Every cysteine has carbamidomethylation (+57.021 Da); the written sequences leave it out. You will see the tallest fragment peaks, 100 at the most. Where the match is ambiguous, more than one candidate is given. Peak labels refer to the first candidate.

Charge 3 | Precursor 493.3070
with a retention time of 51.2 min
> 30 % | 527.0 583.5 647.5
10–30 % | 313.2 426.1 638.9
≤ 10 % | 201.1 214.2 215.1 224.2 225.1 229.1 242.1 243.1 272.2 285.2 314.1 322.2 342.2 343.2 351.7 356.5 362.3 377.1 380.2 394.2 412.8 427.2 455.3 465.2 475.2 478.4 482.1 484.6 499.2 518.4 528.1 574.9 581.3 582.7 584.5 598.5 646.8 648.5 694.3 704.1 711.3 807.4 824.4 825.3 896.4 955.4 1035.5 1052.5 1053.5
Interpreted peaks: y2 = 272.2 | y5 = 598.5 | y6 = 711.3 | y6^2+ = 356.5 | y7^2+ = 412.8 | y8^2+ = 478.4 | y9 = 1052.5 | y9^2+ = 527.0 | y9^3+ = 351.7 | y10^2+ = 583.5 | y11^2+ = 647.5 | y12^2+ = 704.1 | b3 = 313.2 | b4 = 426.1 | y6-NH3 = 694.3 | y11-NH3^2+ = 638.9 | b4 13C = 427.2 | y9 13C = 1053.5
Leading candidate: ALQLPMIIVARPR (high, 99%)
Modifications: none | Cleavages seen: 9 of 12 | Source protein: ATP-dependent dethiobiotin synthetase BioD (bioD, P53558) | Protein positions: 133-145 | Organism: Bacillus subtilis | Observed mass: 1476.899 Da

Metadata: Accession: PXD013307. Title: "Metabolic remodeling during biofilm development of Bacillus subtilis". Sample: Bacillus subtilis subsp. subtilis NCIB 3610 = ATCC 6051 = DSM 10. Experimental condition: strain: NCIB 3610; material: pellicle biofilm cells; time: 32 h. enzyme=trypsin. The method of fragmentation was HCD. MS2 resolution: low (0.5 m/z tolerance).